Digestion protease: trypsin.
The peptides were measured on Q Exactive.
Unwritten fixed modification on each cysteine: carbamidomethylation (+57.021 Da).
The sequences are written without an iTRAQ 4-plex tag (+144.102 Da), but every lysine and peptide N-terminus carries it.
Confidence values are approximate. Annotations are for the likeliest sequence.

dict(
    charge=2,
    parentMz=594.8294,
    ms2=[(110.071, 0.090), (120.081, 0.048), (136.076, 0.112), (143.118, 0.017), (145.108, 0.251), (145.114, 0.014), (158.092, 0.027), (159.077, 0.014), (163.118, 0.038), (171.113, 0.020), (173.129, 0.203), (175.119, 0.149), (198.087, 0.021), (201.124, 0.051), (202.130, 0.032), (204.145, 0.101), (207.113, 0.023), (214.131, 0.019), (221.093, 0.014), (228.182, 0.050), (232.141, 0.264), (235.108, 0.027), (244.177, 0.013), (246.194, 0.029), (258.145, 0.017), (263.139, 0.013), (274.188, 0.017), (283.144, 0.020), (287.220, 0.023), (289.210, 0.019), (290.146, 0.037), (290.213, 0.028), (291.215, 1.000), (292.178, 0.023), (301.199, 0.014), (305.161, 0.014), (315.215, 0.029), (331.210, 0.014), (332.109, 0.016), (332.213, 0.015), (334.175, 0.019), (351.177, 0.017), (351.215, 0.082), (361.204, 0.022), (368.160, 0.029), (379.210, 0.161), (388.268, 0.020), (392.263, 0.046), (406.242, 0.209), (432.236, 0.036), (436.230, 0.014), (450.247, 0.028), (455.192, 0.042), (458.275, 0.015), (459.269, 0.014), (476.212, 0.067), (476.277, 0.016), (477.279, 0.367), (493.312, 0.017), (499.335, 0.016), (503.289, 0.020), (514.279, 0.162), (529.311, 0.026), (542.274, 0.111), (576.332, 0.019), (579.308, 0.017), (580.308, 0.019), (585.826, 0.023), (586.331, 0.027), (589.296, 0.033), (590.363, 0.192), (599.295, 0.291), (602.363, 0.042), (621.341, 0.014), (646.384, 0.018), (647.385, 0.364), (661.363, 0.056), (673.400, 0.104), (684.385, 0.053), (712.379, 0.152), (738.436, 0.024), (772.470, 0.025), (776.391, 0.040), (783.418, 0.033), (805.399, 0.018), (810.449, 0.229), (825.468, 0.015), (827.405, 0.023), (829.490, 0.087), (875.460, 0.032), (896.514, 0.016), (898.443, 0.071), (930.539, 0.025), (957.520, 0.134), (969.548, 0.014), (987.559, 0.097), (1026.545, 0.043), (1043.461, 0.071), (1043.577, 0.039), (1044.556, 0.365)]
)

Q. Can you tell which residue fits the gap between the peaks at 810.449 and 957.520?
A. Gap: 147.071 | Match: phenylalanine (F) | Residue mass: 147.068

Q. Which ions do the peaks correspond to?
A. 120.081 [immonium F]; 136.076 [immonium Y]; 143.118 [int. GI-CO]; 145.108 [cleaved tag]; 171.113 [int. GI]; 204.145 [a1]; 221.093 [int. YG]; 232.141 [b1]; 274.188 [y1-NH3]; 291.215 [y1]; 334.175 [int. YGI]; 351.215 [a2]; 368.160 [int. FYG]; 379.210 [b2]; 406.242 [y2]; 459.269 [y3-H2O]; 477.279 [y3]; 514.279 [a3]; 542.274 [b3]; 585.826 [p-H2O++]; 586.331 [p-H2O++ 13C]; 590.363 [y4]; 599.295 [b4]; 647.385 [y5]; 684.385 [a5]; 712.379 [b5]; 783.418 [b6]; 810.449 [y6]; 898.443 [b7]; 957.520 [y7]

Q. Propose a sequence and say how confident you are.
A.
1) SFYGIADK (0.99)

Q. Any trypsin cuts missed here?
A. None.

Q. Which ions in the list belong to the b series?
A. b1, b2, b3, b4, b5, b6 and b7.

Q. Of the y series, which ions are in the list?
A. y1, y2, y3, y4, y5, y6 and y7.

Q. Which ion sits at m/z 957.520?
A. At m/z 957.520 the ion is y7, which denotes the last 7 residues (FYGIADK), charge 1+.